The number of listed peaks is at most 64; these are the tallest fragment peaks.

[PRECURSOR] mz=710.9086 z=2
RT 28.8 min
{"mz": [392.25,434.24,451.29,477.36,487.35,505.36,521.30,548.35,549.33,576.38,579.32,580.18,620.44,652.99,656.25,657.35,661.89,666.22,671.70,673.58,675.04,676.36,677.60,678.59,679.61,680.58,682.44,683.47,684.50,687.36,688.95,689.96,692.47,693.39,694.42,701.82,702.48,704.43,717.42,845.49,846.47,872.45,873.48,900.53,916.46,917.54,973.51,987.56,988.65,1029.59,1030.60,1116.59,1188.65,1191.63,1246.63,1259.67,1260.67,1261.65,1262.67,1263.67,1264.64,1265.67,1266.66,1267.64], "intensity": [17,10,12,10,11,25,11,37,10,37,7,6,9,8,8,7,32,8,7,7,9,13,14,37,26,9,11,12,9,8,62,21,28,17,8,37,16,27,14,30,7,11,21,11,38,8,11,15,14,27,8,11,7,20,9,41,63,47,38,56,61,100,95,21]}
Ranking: {"[TMTpro]-SLAQPATTTAR": "confident, 99%"}
Modifications: a TMTpro tag on the N-terminus | Chemical formula: C54[13C]7H106N16[15N]2O20 | Monoisotopic mass: 1419.8006 Da | Mass error: +1.4 ppm | Share of listed intensity explained: 28% | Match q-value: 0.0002 | From protein: Protein MTSS 2 (MTSS2, Q765P7) | Taxon: Homo sapiens | Neutral mass: 1419.803 Da
Assignments: y5+ at 549.33; y6+ at 620.44; y7+ at 717.42; y8+ at 845.49; y9+ at 916.46; y10+ at 1029.59; b1+ at 392.25; b2+ at 505.36; b3+ at 576.38; b4+ at 704.43; b6+ at 872.45; b7+ at 973.51; b10+ at 1246.63; b2-H2O+ at 487.35; b4-NH3+ at 687.36; a2+ at 477.36; a3+ at 548.35; a4+ at 676.36; prec-H2O++ at 701.82; y8+ iso1 at 846.47; y9+ iso1 at 917.54; y10+ iso1 at 1030.60

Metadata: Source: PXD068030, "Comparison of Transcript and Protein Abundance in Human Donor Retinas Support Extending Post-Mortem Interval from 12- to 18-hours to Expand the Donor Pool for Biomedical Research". Organism of origin: Homo sapiens. Conditions of this sample: material: retina (macular punch inferior to fovea); mixed in multiplex: post-mortem interval 12 h and 18 h, 7 donors; fraction: high pH fraction 21% acetonitrile. Proteolysis: trypsin. For these measurements the instrument was Orbitrap Eclipse and fragmentation was done by CID. Low-resolution MS/MS; allow 0.5 m/z on fragment masses.